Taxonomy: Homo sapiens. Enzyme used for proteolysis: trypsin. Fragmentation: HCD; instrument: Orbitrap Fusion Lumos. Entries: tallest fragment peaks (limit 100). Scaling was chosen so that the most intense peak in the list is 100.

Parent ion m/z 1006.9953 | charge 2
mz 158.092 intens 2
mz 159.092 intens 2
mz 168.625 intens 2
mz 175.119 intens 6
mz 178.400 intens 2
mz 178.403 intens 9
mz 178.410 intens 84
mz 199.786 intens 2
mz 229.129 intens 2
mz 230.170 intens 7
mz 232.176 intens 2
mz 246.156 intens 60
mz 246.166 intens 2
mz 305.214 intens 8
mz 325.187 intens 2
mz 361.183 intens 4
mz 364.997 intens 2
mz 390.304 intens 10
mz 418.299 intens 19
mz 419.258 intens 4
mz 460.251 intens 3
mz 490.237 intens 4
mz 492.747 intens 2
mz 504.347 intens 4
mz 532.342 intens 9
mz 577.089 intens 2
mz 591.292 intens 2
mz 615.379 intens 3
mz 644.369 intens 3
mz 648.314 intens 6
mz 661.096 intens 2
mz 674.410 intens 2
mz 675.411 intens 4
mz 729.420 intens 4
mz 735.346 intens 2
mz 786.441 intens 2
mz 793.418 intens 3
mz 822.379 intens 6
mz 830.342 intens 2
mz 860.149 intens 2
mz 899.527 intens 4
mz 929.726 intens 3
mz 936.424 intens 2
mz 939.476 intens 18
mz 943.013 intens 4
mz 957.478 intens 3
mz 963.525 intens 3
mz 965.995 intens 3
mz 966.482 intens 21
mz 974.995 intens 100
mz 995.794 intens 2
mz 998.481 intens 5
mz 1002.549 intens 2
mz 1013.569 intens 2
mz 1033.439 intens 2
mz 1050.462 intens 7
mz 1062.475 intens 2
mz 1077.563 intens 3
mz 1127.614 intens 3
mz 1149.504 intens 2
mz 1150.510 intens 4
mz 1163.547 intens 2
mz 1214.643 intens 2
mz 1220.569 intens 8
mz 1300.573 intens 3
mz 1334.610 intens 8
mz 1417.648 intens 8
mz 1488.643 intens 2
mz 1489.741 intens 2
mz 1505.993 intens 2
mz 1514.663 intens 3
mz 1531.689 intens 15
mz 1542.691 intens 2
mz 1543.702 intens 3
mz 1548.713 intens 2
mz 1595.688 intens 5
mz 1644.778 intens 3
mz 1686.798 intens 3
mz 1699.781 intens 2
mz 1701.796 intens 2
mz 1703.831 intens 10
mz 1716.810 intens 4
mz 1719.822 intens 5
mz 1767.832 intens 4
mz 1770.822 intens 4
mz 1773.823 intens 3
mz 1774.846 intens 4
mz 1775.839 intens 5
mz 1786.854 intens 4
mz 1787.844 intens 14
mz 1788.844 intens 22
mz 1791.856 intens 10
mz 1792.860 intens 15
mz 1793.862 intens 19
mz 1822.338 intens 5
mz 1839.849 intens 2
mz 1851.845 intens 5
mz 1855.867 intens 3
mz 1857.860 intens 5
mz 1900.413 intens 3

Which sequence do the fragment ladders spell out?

The neutral mass is 2011.976 Da for the 2+ precursor at m/z 1006.9953.

Reading from the C-terminal end, the y series starts at water plus a proton (19.018):
y1 175.119: +156.101 = R
y2 246.156: +71.037 = A
y3 361.183: +115.027 = D
y4 460.251: +99.068 = V
y5 591.292: +131.041 = M
y6 648.314: +57.022 = G
y7 735.346: +87.032 = S
y8 822.379: +87.033 = S
y9 936.424: +114.045 = N
y10 1050.462: +114.038 = N
y11 1163.547: +113.085 = L/I
y12 1220.569: +57.022 = G
y13 1334.610: +114.041 = N
y15 1595.688: +261.078 = possibly C(+57.02) + T, or M(+15.99) + N
From the last y ion up to MH+: 417.30 = L/I with the terminal +304.21

b ions read from the N-terminal end; the starting point is a proton (1.007):
b1 418.299: +417.292 = L/I with the terminal +304.21
b2 532.342: +114.043 = N
b4 793.418: +261.076 = possibly C(+57.02) + T, or M(+15.99) + N
b6 963.525: +170.107 = possibly A + V, or G + L/I
b7 1077.563: +114.038 = N
b ion 1767.832: +690.269 = a gap of unknown composition
Beyond the last b ion, up to the whole peptide (MH+, less water): 227.14 = possibly A + R, or L/I + N, or Q + V

The complement of y 1334.610 lies 147.04 from b 532.342: M(+15.99)

Match = [TMTpro]-INM[Oxidation]NGINNSSGMVDAR, mass (calc.) = 2011.974 Da. Note that the steps do not separate L from I.

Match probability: 0.99
Peak labels: y1 = 175.119 | y2 = 246.156 | y3 = 361.183 | y4 = 460.251 | y5 = 591.292 | y6 = 648.314 | y7 = 735.346 | y8 = 822.379 | y9 = 936.424 | y10 = 1050.462 | y11 = 1163.547 | y12 = 1220.569 | y13 = 1334.610 | y15 = 1595.688 | b1 = 418.299 | b2 = 532.342 | b4 = 793.418 | b6 = 963.525 | b7 = 1077.563 | b14 = 1767.832 | y1-NH3 = 158.092 | y2-NH3 = 229.129 | y10-NH3 = 1033.439 | y14-CH4SO = 1417.648 | y15-CH4SO = 1531.689 | b3-CH4SO = 615.379 | b4-CH4SO = 729.420 | b5-CH4SO = 786.441 | b6-CH4SO = 899.527 | b7-CH4SO = 1013.569 | b8-CH4SO = 1127.614 | b9-CH4SO = 1214.643 | b12-CH4SO = 1489.741 | b14-CH4SO = 1703.831 | a1 = 390.304 | a2 = 504.347 | parent-CH4SO^2 = 974.995 | parent-NH3^2 = 998.481 | intact tag = 305.214
Likely interfering peptide: [TMTpro]-NPQVASTWNEVNSHSNAQC[Carbamidomethyl]VSNNR, 3+, precursor 1006.48. Ions: y4 = 490.237 | b3 = 644.369 | b7 = 1002.549 | y9 = 1062.475 | y10 = 1149.504